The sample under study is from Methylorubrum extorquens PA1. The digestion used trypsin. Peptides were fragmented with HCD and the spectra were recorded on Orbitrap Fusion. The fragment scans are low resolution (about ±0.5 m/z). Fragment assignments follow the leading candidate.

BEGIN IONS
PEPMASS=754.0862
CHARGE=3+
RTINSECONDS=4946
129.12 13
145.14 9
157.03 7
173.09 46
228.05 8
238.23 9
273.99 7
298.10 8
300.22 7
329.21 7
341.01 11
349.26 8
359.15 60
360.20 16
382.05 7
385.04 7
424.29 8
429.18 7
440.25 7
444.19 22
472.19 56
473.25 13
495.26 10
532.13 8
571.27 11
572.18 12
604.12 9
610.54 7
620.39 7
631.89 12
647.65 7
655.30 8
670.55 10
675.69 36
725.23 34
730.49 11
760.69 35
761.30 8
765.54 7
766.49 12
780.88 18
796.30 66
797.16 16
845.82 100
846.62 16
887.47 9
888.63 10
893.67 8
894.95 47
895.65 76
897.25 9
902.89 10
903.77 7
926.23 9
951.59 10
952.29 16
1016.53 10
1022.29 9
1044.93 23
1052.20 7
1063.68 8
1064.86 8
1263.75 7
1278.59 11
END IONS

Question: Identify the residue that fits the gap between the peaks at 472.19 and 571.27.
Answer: gap=99.08; residue=valine (V); residue mass=99.07

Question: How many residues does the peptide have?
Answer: Number of residues: 23.

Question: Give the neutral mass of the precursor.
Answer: Neutral mass = 3 × (m/z − 1.00728) = 2259.237 Da.

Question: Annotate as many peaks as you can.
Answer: 157.03 (y1-H2O), 173.09 (b1), 359.15 (b3 or y3), 444.19 (a4), 472.19 (b4), 473.25 (b4 isotope), 571.27 (b5), 631.89 (y13++), 675.69 (y14++), 725.23 (y15++), 760.69 (y16++), 765.54 (y7), 796.30 (y17++), 845.82 (y18++), 893.67 (y8), 894.95 (y19++), 951.59 (y20++ or b20++), 1044.93 (y22++), 1063.68 (y10)

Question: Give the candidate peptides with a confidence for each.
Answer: (carb)-EADIVVAAVSGAAGLKPTHAALR (90%)

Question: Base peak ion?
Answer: m/z: 845.82 | Ion: y18++ | Description: the last 18 residues (VAAVSGAAGLKPTHAALR), charge 2+